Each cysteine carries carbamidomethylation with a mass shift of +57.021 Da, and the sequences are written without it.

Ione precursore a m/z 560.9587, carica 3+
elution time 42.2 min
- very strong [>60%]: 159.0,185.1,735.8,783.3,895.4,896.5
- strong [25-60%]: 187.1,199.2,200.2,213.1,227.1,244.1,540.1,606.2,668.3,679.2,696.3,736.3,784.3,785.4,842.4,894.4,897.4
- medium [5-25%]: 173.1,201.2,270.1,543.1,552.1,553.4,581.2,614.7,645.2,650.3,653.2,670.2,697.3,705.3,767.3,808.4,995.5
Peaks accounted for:
  244.1 y2 +PK
  581.2 y5 +SLH
  696.3 y6 +D
  783.3 y7 +S
  896.5 y8 +L
  995.5 y9 +V
  187.1 b2 +DA
  227.1 y2-NH3
  553.4 y10-H2O^2+
  270.1 b3-H2O
  540.1 b6-H2O
  668.3 b7-H2O
  767.3 b8-H2O
  159.0 a2
  784.3 y7 isotope
  897.4 y8 isotope
Possible peptides:
1) DATAAQQVLSDSLHPK [0.99]
Mods: none | Elemental formula: C71H117N21O26 | Calculated mass: 1679.8479 Da | Explained intensity: 42% | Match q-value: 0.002 | From protein: ELMO domain-containing protein 1 (ELMOD1, Q8N336) | Protein positions: 191-206 | Taxon: Homo sapiens

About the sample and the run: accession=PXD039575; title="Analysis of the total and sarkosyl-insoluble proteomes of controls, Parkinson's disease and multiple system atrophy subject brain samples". Organism of origin: Homo sapiens. The study examines the protein composition of alpha-synuclein inclusions in Parkinson's disease and multiple system atrophy. Total solubilized and sarkosyl-insoluble extracts of post-mortem brain tissue from patients and control subjects were compared by label-free proteomics, which was also used to quantify alpha-synuclein in homogenates and insoluble pellets. Sample details: material: post-mortem brain tissue. The peptides result from digestion with trypsin. Setup: Orbitrap Fusion Lumos, HCD. Fragments were measured at unit resolution, so match them within 0.5 m/z.